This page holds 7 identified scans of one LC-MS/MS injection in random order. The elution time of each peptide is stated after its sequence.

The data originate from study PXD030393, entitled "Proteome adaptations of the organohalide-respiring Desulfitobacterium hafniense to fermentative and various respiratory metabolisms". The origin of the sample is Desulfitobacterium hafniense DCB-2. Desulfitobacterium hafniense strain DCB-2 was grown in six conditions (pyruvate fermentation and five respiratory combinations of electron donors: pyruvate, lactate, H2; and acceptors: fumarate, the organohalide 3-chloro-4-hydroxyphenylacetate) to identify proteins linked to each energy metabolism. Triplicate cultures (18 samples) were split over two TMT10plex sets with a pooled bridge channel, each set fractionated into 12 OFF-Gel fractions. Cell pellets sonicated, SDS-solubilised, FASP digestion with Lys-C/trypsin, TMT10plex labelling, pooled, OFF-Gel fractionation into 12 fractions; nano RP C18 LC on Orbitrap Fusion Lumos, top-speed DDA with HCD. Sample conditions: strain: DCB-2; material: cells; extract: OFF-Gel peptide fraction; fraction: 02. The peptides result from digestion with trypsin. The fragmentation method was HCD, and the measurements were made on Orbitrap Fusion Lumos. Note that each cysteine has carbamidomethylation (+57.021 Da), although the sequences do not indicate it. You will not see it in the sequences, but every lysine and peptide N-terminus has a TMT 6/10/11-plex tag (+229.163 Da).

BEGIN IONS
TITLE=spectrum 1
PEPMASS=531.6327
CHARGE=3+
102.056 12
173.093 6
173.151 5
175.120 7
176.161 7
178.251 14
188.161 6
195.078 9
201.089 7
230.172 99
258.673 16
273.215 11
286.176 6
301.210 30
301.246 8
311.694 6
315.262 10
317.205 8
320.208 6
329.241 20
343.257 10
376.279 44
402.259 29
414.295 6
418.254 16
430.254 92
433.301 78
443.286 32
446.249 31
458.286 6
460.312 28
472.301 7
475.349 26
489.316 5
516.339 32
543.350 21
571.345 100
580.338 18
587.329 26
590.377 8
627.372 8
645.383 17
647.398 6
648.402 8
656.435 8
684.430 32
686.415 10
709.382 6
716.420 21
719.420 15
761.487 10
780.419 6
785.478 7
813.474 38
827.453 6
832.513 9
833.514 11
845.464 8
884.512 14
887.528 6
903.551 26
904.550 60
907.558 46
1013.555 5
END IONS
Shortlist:
1. VNQLEAEM(ox)GK (confidence 0.99)
Annotation: 102.056 (E immonium), 230.172 (intact tag), 301.246 (a1), 329.241 (b1), 376.279 (y1), 433.301 (y2), 443.286 (b2), 516.339 (y3-CH4SO), 543.350 (a3), 571.345 (b3), 580.338 (y3), 645.383 (y4-CH4SO), 656.435 (a4), 684.430 (b4), 709.382 (y4), 716.420 (y5-CH4SO), 780.419 (y5), 785.478 (a5), 813.474 (b5), 845.464 (y6-CH4SO), 884.512 (b6), 1013.555 (b7)
tR = 69.3 min

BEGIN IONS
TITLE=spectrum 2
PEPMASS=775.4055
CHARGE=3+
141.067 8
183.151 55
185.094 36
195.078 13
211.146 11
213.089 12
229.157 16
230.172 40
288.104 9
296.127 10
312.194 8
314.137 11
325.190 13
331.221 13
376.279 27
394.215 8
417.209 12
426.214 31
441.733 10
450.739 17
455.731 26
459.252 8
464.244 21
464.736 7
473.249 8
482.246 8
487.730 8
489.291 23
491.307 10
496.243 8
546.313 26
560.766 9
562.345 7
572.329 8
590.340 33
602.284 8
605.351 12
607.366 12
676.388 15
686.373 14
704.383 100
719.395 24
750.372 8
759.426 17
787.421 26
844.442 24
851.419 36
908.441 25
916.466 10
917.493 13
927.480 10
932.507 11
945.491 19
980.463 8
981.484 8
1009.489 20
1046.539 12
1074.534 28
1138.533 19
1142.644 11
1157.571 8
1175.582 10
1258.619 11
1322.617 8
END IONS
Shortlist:
1. TTNM(ox)GTETTPINVNNDK (confidence 0.99)
Annotation: 230.172 (intact tag), 331.221 (b1), 376.279 (y1), 491.307 (y2), 546.313 (b3), 605.351 (y3), 686.373 (b5-CH4SO), 719.395 (y4), 750.372 (b5), 787.421 (b6-CH4SO), 851.419 (b6), 916.466 (b7-CH4SO), 932.507 (y6), 980.463 (b7), 1142.644 (y8)
tR = 68.5 min

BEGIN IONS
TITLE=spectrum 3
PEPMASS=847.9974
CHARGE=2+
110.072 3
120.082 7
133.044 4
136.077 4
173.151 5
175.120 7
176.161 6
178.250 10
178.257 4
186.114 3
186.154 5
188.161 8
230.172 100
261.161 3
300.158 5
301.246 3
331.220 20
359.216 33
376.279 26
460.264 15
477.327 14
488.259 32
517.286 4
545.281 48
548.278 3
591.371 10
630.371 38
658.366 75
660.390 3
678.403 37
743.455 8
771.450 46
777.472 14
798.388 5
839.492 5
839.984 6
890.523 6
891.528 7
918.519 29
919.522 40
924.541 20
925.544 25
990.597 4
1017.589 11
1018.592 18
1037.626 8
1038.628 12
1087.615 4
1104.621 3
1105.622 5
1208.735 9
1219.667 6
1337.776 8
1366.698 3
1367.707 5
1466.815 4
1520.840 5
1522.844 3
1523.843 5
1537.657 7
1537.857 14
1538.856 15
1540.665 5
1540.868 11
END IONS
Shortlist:
1. EEGLIFVSNTK (confidence 0.99)
Annotation: 120.082 (F immonium), 230.172 (intact tag), 261.161 (IF internal), 300.158 (EGL internal), 331.220 (a1), 359.216 (b1), 376.279 (y1), 460.264 (a2), 477.327 (y2), 488.259 (b2), 517.286 (a3), 545.281 (b3), 591.371 (y3), 630.371 (a4), 658.366 (b4), 660.390 (y4-H2O), 678.403 (y4), 743.455 (a5), 771.450 (b5), 777.472 (y5), 890.523 (a6), 891.528 (a6 iso1), 918.519 (b6), 924.541 (y6), 1017.589 (b7), 1037.626 (y7), 1104.621 (b8)
tR = 93.3 min

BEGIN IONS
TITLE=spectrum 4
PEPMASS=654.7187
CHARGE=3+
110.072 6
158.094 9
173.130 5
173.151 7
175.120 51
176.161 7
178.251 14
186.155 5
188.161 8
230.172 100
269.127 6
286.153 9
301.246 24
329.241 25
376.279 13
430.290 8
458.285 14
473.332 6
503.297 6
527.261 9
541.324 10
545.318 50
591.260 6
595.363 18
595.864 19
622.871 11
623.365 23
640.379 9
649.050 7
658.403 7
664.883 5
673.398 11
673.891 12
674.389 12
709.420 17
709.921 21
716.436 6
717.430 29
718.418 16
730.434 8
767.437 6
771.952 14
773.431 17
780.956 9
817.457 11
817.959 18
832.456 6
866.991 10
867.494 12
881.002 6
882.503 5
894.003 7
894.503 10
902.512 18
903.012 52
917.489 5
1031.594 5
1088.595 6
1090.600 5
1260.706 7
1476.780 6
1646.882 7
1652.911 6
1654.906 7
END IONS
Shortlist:
1. VTDIN(deam)KDTITVQR (confidence 0.99)
Annotation: 158.094 (y1-NH3), 175.120 (y1), 230.172 (intact tag), 286.153 (y2-NH3), 301.246 (a1), 329.241 (b1), 430.290 (b2), 503.297 (y4), 545.318 (b3), 595.363 (y8²⁺), 595.864 (y8²⁺ iso1), 623.365 (b7²⁺), 649.050 (precursor-NH3³⁺), 658.403 (b4), 664.883 (b8-H2O²⁺), 673.891 (b8²⁺), 674.389 (b8²⁺ iso1), 709.420 (y10²⁺), 709.921 (y10²⁺ iso1), 717.430 (y6), 730.434 (b9²⁺), 771.952 (b10-H2O²⁺), 773.431 (b5), 780.956 (b10²⁺), 817.457 (y12²⁺), 817.959 (y12²⁺ iso1), 832.456 (y7)
tR = 77.2 min

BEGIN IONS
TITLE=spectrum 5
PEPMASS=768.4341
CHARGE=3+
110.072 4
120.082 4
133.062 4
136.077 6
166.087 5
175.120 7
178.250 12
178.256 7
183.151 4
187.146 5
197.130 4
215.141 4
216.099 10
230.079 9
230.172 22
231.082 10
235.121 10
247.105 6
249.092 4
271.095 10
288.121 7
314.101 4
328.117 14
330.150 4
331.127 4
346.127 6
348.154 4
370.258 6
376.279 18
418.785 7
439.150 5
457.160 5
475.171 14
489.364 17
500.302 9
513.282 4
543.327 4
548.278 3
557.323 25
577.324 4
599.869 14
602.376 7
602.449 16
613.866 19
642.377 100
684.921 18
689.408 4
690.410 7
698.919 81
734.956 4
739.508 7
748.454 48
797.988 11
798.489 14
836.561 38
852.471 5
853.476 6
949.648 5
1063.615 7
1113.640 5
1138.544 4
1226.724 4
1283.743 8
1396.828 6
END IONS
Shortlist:
1. EKGPENIGLVVM(ox)TITNN (confidence 0.99)
Annotation: 133.062 (y1), 187.146 (TI-CO internal), 197.130 (TI-H2O internal), 215.141 (TI internal), 216.099 (TN internal), 230.079 (y2-NH3), 230.172 (intact tag), 231.082 (M(ox)T-H2O internal), 247.105 (y2), 249.092 (M(ox)T internal), 331.127 (y3-NH3), 348.154 (y3), 500.302 (b5²⁺), 557.323 (b6²⁺), 613.866 (b7²⁺), 642.377 (b8²⁺), 690.410 (b9-NH3²⁺), 698.919 (b9²⁺), 748.454 (b10²⁺), 797.988 (b11²⁺), 798.489 (b11²⁺ iso1), 1113.640 (b6), 1226.724 (b7), 1283.743 (b8), 1396.828 (b9)
tR = 102.6 min

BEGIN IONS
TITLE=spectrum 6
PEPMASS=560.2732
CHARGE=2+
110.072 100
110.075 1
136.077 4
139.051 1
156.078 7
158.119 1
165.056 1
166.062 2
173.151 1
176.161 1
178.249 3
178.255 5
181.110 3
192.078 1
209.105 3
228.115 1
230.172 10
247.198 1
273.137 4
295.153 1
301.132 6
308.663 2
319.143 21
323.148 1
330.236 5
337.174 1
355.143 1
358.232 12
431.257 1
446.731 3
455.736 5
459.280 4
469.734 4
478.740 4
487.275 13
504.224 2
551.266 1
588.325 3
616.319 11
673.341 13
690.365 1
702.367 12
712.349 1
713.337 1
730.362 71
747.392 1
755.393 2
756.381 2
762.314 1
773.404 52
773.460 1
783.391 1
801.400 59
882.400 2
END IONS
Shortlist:
1. QEEGGAHY (confidence 0.99)
Annotation: 110.072 (H immonium), 136.077 (Y immonium), 181.110 (AH-CO internal), 209.105 (AH internal), 230.172 (intact tag), 301.132 (y2-H2O), 319.143 (y2), 323.148 (GGAH internal), 330.236 (a1), 358.232 (b1), 459.280 (a2), 469.734 (b7²⁺), 487.275 (b2), 504.224 (y5), 551.266 (precursor-H2O²⁺), 588.325 (a3), 616.319 (b3), 673.341 (b4), 702.367 (a5), 712.349 (b5-H2O), 713.337 (b5-NH3), 730.362 (b5), 762.314 (y7), 773.404 (a6), 783.391 (b6-H2O), 801.400 (b6)
tR = 44.4 min

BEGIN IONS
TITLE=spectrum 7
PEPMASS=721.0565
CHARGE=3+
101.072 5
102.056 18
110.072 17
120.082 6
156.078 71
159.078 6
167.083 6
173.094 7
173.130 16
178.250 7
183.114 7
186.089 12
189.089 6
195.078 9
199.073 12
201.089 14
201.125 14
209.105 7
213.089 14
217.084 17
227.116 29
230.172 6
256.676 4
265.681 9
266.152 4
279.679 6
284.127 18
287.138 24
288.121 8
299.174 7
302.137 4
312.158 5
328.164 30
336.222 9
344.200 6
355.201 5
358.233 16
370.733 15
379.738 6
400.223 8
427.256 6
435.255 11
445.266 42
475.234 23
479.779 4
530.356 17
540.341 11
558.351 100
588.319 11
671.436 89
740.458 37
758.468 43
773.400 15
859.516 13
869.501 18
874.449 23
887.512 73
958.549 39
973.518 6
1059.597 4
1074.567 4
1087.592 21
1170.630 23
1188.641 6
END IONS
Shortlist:
1. QSIISEAETVTGQLFTAH (confidence 0.99)
Annotation: 101.072 (Q immonium), 102.056 (E immonium), 110.072 (H immonium), 120.082 (F immonium), 156.078 (y1), 159.078 (TG internal), 173.094 (TA internal), 173.130 (SI-CO internal), 183.114 (SI-H2O internal), 186.089 (GQ internal), 189.089 (SE-CO internal), 199.073 (SE-H2O internal), 201.089 (EA internal), 201.125 (SI internal), 209.105 (y2-H2O), 217.084 (SE internal), 227.116 (y2), 230.172 (intact tag), 284.127 (AET-H2O internal), 287.138 (TGQ internal), 288.121 (SEA internal), 299.174 (GQL internal), 302.137 (AET internal), 328.164 (y3), 358.233 (b1), 400.223 (TGQL internal), 427.256 (b2-H2O), 445.266 (b2), 475.234 (y4), 530.356 (a3), 540.341 (b3-H2O), 558.351 (b3), 588.319 (y5), 671.436 (b4), 740.458 (b5-H2O), 758.468 (b5), 773.400 (y7), 859.516 (a6), 869.501 (b6-H2O), 874.449 (y8), 887.512 (b6), 958.549 (b7), 973.518 (y9), 1059.597 (a8), 1074.567 (y10), 1087.592 (b8), 1170.630 (b9-H2O), 1188.641 (b9)
tR = 122.3 min